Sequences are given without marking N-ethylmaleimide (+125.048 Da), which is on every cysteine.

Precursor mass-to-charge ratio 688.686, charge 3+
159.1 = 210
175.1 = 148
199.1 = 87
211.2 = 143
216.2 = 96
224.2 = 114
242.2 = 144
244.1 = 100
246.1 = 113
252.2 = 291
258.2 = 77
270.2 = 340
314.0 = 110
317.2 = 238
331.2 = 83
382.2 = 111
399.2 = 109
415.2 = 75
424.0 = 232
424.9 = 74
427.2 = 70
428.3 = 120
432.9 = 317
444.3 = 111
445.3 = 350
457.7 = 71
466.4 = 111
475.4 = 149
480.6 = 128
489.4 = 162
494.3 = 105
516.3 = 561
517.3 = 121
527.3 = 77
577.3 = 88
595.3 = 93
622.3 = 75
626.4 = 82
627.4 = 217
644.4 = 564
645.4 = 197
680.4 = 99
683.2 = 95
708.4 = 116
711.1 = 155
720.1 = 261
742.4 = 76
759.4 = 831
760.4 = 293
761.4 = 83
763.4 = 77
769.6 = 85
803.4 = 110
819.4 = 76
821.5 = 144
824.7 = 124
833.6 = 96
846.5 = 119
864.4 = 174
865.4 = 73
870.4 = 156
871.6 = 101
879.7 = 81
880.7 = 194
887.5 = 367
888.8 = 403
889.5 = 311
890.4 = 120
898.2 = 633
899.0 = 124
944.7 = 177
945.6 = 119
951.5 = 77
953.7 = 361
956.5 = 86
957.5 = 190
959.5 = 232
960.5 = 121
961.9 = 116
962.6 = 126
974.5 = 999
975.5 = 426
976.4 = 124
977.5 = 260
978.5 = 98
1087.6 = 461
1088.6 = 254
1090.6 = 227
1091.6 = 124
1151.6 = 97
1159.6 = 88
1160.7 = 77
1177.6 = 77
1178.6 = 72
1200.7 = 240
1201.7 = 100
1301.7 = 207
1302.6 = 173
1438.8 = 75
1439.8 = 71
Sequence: [+42.0106]-VQEQVHTLLSQDQAQAAR
Chance of being right: 35%
Could also be: none in contention
Measured neutral mass: 2063.036 Da
Annotation: 974.5 y9, 759.4 y7, 898.2 y16++, 644.4 y6, 516.3 y5, 1087.6 y10, 975.5 y9 iso1, 887.5 y8, 445.3 y4, 270.2 b2, 432.9 b7++, 760.4 y7 iso1, 252.2 b2-H2O, 720.1 y13++, 977.5 b8, 1088.6 y10 iso1, 1200.7 y11, 317.2 y3, 959.5 b8-H2O, 1090.6 b9, 627.4 y6-NH3, 159.1 y3++, 1301.7 y12, 645.4 y6 iso1, 957.5 y9-NH3, 864.4 b7, 1302.6 y12 iso1, 489.4 b8++, 870.4 y8-NH3, 711.1 b12++ or y13-H2O++, 175.1 y1, 242.2 a2, 1091.6 b9 iso1, 517.3 y5 iso1, 428.3 y4-NH3, 246.1 y2, 382.2 b3-NH3 or b6++, 444.3 y8++, 399.2 b3, 871.6 y8-NH3 iso1, 1201.7 y11 iso1, 978.5 b8 iso1, 833.6 y15++, 1159.6 b10-H2O, 956.5 y9-H2O, 769.6 y14++, 626.4 b5, 527.3 b4, 763.4 b6, 1177.6 b10, 742.4 y7-NH3, 1438.8 y13, 1178.6 b10 iso1, 1439.8 y13 iso1, 427.2 y4-H2O

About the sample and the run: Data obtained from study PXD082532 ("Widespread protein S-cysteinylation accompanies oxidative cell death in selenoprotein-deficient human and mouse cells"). Organisms in this study: Homo sapiens and Mus musculus. Recorded for this sample: extract: in-gel tryptic digest. The protein sample was treated with trypsin for digestion. Instrument = Orbitrap Fusion Lumos; fragmentation = HCD. Expect fragment mass errors of up to 0.5 m/z.